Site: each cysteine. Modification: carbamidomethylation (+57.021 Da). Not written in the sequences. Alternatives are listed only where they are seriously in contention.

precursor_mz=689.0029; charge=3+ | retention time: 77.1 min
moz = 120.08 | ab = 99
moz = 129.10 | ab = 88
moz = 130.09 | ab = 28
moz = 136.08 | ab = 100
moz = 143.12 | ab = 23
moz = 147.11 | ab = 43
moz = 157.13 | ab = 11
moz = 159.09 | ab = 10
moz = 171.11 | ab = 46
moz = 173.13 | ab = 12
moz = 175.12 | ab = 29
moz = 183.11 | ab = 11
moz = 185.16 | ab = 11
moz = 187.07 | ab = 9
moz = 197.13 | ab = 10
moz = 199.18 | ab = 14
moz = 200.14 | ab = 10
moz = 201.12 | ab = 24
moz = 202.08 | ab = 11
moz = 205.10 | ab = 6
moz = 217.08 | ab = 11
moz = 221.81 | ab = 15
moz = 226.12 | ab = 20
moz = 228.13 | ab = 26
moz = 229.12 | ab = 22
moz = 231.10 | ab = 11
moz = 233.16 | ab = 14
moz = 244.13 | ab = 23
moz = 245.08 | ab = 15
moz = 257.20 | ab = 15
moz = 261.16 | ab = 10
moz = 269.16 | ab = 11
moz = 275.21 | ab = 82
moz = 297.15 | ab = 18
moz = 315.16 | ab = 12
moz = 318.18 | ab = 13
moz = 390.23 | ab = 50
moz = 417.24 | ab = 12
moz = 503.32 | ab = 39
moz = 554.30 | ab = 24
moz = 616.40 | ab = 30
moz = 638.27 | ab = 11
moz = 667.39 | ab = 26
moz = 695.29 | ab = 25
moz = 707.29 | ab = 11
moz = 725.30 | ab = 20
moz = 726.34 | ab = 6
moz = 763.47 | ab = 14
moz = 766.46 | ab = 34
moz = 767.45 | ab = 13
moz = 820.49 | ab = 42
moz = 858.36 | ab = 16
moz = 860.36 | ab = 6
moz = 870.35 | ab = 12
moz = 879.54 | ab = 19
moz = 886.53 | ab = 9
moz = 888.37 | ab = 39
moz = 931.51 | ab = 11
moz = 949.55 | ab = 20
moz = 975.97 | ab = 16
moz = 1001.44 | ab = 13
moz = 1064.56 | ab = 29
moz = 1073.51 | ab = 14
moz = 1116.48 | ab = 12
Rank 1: LGGSLADSYLDEGFLLDKK with an aluminium ion in place of three protons (+23.958 Da) (unlocalised) (prob. 90%)
Source protein: T-complex protein 1 subunit beta (Cct2, P80314); Species: Mus musculus; Precursor neutral mass: 2063.987 Da
Fragment ions: 120.08 = imm F, 129.10 = y1-H2O, 130.09 = y1-NH3, 136.08 = imm Y, 143.12 = a2, 147.11 = y1, 171.11 = b2, 173.13 = SL-CO internal, 183.11 = SL-H2O internal, 187.07 = EG internal, 200.14 = a3, 201.12 = SL internal, 202.08 = GGS internal, 205.10 = GF internal, 217.08 = DE-CO internal, 228.13 = b3, 229.12 = LD internal, 233.16 = FL-CO internal, 244.13 = DK internal, 245.08 = DE internal, 257.20 = y2-H2O, 261.16 = FL internal, 275.21 = y2, 297.15 = b4-H2O, 315.16 = b4, 318.18 = GFL internal, 390.23 = y3, 503.32 = y4, 616.40 = y5, 638.27 = b7, 707.29 = b8-H2O, 725.30 = b8, 763.47 = y6, 820.49 = y7, 870.35 = b9-H2O, 888.37 = b9, 931.51 = y8-H2O, 1001.44 = b10, 1064.56 = y9, 1116.48 = b11

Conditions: The sample was obtained from Mus musculus. Proteins were digested with trypsin. Mass spectrometer Q Exactive HF, fragmentation HCD.